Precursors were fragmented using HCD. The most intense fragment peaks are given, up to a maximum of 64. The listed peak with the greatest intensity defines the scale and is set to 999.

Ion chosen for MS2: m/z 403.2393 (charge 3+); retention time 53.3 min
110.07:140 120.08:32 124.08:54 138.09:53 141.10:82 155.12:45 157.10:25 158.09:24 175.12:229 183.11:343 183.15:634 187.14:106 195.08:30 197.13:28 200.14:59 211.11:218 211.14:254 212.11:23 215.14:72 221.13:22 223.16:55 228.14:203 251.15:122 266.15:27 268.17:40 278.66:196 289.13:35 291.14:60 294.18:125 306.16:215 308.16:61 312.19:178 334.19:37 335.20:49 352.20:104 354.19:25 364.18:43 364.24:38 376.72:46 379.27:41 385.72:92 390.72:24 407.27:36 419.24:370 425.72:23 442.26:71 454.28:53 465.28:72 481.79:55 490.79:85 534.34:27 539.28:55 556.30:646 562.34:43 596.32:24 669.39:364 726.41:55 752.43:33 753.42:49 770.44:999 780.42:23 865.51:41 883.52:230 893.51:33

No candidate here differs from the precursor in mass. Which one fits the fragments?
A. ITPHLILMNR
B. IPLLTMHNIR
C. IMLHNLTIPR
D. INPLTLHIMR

Choice D, INPLTLHIMR. Matched b and y ions by option: 4 for A, 3 for B, 1 for C and 13 for D.

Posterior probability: 0.99
Peak labels: 770.44 y6, 556.30 y4, 183.15 int(PL-CO), 419.24 y3, 669.39 y5, 211.14 int(PL), 883.52 y7, 175.12 y1, 211.11 b2-NH3, 306.16 y2, 228.14 b2, 278.66 y4^2, 312.19 int(PLT), 110.07 imm(H), 294.18 int(PLT-H2O), 251.15 int(LH), 187.14 int(LT-CO), 352.20 int(TLH), 385.72 y6^2, 490.79 y8^2, 215.14 int(LT), 465.28 int(LTLH), 442.26 y7^2, 308.16 b3-NH3, 200.14 a2, 223.16 int(LH-CO), 481.79 y8-H2O^2, 539.28 y4-NH3, 335.20 y5^2, 753.42 y6-NH3, 376.72 y6-H2O^2, 562.34 int(PLTLH), 865.51 y7-H2O, 364.24 int(LHI), 334.19 int(TLH-H2O), 289.13 y2-NH3, 752.43 y6-H2O, 197.13 int(LT-H2O), 158.09 y1-NH3